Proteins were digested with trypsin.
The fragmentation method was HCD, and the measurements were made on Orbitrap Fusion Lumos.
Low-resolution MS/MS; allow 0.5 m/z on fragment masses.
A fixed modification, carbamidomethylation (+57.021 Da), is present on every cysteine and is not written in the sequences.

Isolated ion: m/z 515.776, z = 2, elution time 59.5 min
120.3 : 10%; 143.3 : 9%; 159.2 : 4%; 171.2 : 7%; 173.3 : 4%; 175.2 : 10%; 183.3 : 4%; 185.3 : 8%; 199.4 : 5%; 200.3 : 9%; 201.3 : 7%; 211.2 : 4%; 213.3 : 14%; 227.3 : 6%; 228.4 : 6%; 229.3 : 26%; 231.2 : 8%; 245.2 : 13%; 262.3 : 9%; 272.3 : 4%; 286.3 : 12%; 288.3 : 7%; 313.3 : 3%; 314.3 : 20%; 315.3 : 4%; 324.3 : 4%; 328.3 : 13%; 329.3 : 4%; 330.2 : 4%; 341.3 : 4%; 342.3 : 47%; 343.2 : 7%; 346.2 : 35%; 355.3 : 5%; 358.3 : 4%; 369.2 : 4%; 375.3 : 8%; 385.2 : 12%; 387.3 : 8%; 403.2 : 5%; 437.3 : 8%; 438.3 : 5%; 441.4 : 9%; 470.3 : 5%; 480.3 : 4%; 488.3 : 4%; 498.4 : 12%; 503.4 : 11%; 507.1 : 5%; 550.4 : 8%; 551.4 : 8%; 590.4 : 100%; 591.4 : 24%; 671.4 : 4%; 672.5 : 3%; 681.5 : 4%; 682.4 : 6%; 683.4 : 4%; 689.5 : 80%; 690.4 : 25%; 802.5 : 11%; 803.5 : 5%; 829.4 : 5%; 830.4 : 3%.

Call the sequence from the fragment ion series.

Converting the precursor at m/z 515.776 (2+) to neutral mass gives 1029.537 Da.

y series (read from the C-terminus; start 19.018, water plus a proton):
y1 175.2: +156.2 = R
y2 262.3: +87.1 = S
y3 375.3: +113.0 = L/I
y4 503.4: +128.1 = K/Q
y5 590.4: +87.0 = S
y6 689.5: +99.1 = V
y7 802.5: +113.0 = L/I
Delta (MH+ - last y): 228.0 = a gap, perhaps D + L/I, or E + V, or M + P, or N + N

b-ion ladder, read starting at the N-terminus, from a single proton (1.007):
b2 229.3: +228.3 = a gap, perhaps D + L/I, or E + V, or M + P, or N + N
b3 342.3: +113.0 = L/I
b4 441.4: +99.1 = V

These steps get as far as [228.3]LVS(K/Q)LSR, leaving the gaps open. Each L may be isoleucine.

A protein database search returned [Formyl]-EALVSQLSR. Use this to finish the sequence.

[Formyl]-EA accounts for the 228.3 gap (calc. 228.075).
Calculated mass 1029.545 Da; observed 1029.537 Da.

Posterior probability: 0.85
Peak identities:
175.2: y1
262.3: y2
375.3: y3
503.4: y4
590.4: y5
689.5: y6
802.5: y7
437.3: y8 2+
229.3: b2
342.3: b3
441.4: b4
245.2: y2-NH3
358.3: y3-NH3
671.4: y6-H2O
211.2: b2-H2O
324.3: b3-H2O
314.3: a3
591.4: y5 13C
690.4: y6 13C
803.5: y7 13C